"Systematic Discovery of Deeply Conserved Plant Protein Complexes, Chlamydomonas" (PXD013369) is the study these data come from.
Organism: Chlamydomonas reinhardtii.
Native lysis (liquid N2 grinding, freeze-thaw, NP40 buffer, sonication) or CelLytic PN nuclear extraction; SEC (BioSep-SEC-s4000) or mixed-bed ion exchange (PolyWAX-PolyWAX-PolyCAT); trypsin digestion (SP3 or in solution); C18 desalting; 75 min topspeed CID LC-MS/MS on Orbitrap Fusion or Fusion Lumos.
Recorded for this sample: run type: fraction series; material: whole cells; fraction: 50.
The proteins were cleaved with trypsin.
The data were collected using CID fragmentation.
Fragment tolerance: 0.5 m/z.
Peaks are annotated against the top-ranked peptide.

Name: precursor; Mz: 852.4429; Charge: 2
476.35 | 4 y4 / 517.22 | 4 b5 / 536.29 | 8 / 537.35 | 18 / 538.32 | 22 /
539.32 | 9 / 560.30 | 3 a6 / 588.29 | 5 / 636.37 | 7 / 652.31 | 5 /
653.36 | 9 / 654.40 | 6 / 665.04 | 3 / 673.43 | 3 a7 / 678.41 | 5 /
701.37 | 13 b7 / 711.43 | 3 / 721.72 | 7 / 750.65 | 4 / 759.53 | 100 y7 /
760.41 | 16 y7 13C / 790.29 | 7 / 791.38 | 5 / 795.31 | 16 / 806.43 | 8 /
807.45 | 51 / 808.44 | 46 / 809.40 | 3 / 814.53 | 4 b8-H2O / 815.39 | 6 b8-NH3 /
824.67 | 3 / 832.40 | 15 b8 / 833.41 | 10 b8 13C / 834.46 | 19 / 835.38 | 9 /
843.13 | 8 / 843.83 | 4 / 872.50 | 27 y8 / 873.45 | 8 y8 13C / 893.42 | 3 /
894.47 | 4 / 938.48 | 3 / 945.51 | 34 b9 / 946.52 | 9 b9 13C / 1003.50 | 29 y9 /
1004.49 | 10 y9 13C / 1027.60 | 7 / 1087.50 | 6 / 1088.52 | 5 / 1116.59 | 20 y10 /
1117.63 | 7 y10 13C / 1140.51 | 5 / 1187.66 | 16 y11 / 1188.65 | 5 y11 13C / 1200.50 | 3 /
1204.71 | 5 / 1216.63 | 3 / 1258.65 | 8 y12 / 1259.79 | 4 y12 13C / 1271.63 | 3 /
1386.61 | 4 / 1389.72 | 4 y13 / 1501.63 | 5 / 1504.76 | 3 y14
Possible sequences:
  KADMAALMLPGETVTR, 0.99
PTMs: none
Backbone bonds with an ion: 9 of 15
Protein match: OCRE domain-containing protein (CHLRE_04g221350v5, A0A2K3DUA0)
Residues whose order the peaks leave open: K1-A2, P10-E12, T13-R16